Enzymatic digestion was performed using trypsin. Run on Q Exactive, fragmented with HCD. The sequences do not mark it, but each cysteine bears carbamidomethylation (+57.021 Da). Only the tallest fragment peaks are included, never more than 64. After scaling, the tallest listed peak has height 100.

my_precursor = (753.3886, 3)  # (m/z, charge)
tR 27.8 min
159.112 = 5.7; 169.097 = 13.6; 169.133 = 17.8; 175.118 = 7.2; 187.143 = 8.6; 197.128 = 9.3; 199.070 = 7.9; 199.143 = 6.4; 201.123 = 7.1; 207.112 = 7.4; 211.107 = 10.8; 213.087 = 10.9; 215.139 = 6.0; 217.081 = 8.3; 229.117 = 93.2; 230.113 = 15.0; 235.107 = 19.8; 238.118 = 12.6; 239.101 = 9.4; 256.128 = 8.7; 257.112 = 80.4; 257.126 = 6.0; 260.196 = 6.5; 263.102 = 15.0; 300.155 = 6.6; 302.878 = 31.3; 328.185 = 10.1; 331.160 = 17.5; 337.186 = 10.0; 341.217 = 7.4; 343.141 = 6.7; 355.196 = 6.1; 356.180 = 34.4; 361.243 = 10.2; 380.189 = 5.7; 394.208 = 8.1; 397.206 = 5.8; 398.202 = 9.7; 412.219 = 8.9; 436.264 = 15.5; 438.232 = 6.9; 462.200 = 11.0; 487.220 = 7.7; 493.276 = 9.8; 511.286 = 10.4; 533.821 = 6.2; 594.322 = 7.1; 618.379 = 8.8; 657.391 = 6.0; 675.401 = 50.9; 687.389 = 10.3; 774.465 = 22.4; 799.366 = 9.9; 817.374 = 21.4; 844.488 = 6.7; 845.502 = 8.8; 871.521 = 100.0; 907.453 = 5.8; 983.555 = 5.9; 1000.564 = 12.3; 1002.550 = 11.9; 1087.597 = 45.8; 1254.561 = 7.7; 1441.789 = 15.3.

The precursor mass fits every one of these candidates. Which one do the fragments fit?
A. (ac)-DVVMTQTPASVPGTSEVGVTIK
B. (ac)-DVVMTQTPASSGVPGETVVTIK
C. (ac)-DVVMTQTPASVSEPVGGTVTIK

Final answer: C, (ac)-DVVMTQTPASVSEPVGGTVTIK. Matching the b and y ions to the spectrum gives 8 for A, 7 for B and 14 for C.

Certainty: 99%
Ions assigned: 169.097 is internal PA, 169.133 is internal PV-CO, 187.143 is internal TI-CO, 197.128 is internal PV, 199.070 is internal SE-H2O, 199.143 is internal VV, 201.123 is internal TV, 215.139 is internal TI, 217.081 is internal SE, 229.117 is a2, 230.113 is internal TQ, 238.118 is internal PAS-H2O, 239.101 is b2-H2O, 256.128 is internal PAS, 257.112 is b2, 260.196 is y2, 328.185 is a3, 331.160 is internal TQT, 355.196 is internal PASV, 356.180 is b3, 361.243 is y3, 398.202 is internal QTPA, 412.219 is internal PVGGT, 436.264 is y9++, 462.200 is internal MTQT, 487.220 is b4, 511.286 is internal PVGGTV, 618.379 is y6, 657.391 is y7-H2O, 675.401 is y7, 774.465 is y8, 799.366 is b7-H2O, 817.374 is b7, 871.521 is y9, 1000.564 is y10, 1087.597 is y11, 1441.789 is y15